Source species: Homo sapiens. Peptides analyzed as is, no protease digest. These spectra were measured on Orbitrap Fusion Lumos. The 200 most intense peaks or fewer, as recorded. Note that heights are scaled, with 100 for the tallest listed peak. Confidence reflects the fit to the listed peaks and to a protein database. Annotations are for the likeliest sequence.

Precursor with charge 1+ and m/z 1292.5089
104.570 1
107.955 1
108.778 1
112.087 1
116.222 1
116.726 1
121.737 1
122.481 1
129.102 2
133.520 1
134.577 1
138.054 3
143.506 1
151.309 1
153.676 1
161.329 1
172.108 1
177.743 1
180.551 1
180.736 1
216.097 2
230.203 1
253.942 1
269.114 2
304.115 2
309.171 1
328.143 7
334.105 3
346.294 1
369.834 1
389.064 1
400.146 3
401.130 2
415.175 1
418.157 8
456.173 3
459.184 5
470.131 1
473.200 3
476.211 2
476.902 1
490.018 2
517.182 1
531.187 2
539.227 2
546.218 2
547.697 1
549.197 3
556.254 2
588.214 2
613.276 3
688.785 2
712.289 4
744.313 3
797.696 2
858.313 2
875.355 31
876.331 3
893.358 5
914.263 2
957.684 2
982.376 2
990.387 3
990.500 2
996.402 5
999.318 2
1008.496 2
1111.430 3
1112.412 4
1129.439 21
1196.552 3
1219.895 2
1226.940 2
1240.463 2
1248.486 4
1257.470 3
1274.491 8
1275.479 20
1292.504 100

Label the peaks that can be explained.
y2 = 269.114, y4 = 556.254, y5 = 613.276, y6 = 744.313, y7 = 875.355, y8 = 990.387, b2 = 216.097, b4 = 418.157, b5 = 549.197, b8 = 893.358, b10 = 1111.430, b5-H2O = 531.187, b8-NH3 = 876.331, prec-H2O = 1274.491, prec-NH3 = 1275.479, prec = 1292.504, int(TSD) = 304.115, int(SDM) = 334.105, int(MMGR) = 476.211, imm. R-NH3 = 112.087

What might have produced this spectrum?
* NTSDMMGRMSY (very high, 99%)

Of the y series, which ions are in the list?
y2, y4, y5, y6, y7 and y8.

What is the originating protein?
AT-rich interactive domain-containing protein 1A (ARID1A, O14497), residues 1216 to 1226.

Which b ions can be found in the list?
b2, b4, b5, b8 and b10.